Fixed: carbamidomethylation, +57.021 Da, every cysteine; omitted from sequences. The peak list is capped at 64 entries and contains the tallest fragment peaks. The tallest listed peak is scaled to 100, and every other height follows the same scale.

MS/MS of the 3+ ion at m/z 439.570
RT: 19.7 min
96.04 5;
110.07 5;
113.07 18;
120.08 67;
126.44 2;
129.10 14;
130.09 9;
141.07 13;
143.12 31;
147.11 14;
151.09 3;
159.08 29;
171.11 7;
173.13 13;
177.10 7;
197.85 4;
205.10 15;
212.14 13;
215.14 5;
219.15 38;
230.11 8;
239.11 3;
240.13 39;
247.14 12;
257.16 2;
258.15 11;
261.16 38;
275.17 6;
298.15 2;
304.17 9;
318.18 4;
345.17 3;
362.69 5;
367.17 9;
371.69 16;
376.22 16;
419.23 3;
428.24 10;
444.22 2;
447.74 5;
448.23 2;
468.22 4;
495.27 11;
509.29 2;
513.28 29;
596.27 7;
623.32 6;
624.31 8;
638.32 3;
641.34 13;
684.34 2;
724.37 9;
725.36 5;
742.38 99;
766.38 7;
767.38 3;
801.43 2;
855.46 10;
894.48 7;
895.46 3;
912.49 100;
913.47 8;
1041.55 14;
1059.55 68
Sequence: GTVFGITQHTQK (confidence 99%)
PTMs: none; Protein's organism: Sordaria macrospora; Observed mass: 1315.688 Da
Explained peaks:
* 147.11 = y1
* 275.17 = y2
* 376.22 = y3
* 513.28 = y4
* 641.34 = y5
* 742.38 = y6
* 371.69 = y6++
* 855.46 = y7
* 428.24 = y7++
* 912.49 = y8
* 1059.55 = y9
* 159.08 = b2
* 258.15 = b3
* 129.10 = y1-H2O
* 130.09 = y1-NH3
* 257.16 = y2-H2O
* 495.27 = y4-H2O
* 623.32 = y5-H2O
* 624.31 = y5-NH3
* 724.37 = y6-H2O
* 725.36 = y6-NH3
* 362.69 = y6-H2O++
* 419.23 = y7-H2O++
* 894.48 = y8-H2O
* 895.46 = y8-NH3
* 447.74 = y8-H2O++
* 448.23 = y8-NH3++
* 1041.55 = y9-H2O
* 141.07 = b2-H2O
* 240.13 = b3-H2O
* 444.22 = b5-H2O
* 143.12 = internal GI-CO
* 171.11 = internal GI
* 177.10 = internal FG-CO
* 205.10 = internal FG
* 215.14 = internal IT
* 219.15 = internal VF-CO
* 230.11 = internal TQ
* 239.11 = internal HT
* 247.14 = internal VF
* 304.17 = internal VFG
* 318.18 = internal FGI
* 367.17 = internal TQH
* 468.22 = internal TQHT
* 110.07 = immonium H
* 120.08 = immonium F

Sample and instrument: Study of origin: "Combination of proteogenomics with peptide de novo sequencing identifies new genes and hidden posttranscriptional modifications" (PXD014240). The sample was taken from Sordaria macrospora. Conditions of this sample: strain: R19027 (wild type); genotype: wild type; genome: PRJNA391581; material: mycelium; time: 7 days; medium: BMM liquid medium; method: trypsin digestion, pH 8. Digestion enzyme: trypsin.